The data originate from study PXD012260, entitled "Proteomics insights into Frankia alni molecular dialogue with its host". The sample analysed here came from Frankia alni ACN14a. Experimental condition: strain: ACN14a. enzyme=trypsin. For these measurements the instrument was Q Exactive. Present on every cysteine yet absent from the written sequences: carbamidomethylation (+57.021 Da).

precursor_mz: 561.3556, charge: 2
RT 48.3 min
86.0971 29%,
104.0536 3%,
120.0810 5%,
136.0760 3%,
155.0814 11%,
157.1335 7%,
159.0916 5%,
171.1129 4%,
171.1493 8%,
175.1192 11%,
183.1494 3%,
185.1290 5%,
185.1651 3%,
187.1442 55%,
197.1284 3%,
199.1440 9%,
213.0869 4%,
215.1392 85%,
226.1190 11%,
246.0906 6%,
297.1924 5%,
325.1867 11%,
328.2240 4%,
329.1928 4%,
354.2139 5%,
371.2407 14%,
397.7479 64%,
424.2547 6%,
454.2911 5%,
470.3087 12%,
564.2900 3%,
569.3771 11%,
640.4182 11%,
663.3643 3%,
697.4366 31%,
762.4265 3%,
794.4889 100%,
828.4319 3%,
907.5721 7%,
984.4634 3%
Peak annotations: 175.1192 (y1 +R); 371.2407 (y3 +PV); 470.3087 (y4 +V); 569.3771 (y5 +V); 640.4182 (y6 +A); 697.4366 (y7 +G); 794.4889 (y8 +P); 397.7479 (y8²⁺); 907.5721 (y9 +L); 454.2911 (y9²⁺); 215.1392 (b2 +TL); 328.2240 (b3 +L); 354.2139 (y3-NH3); 197.1284 (b2-H2O); 187.1442 (a2); 155.0814 (int PG); 171.1129 (int AV); 171.1493 (int VV-CO); 199.1440 (int VV); 226.1190 (int PGA); 325.1867 (int PGAV); 424.2547 (int PGAVV); 86.0971 (L/I immonium)
Candidate peptides:
1) TLLPGAVVPVR | 0.99
Modified residues: none
Precursor mass error: -0.2 ppm
Share of listed intensity explained: 88%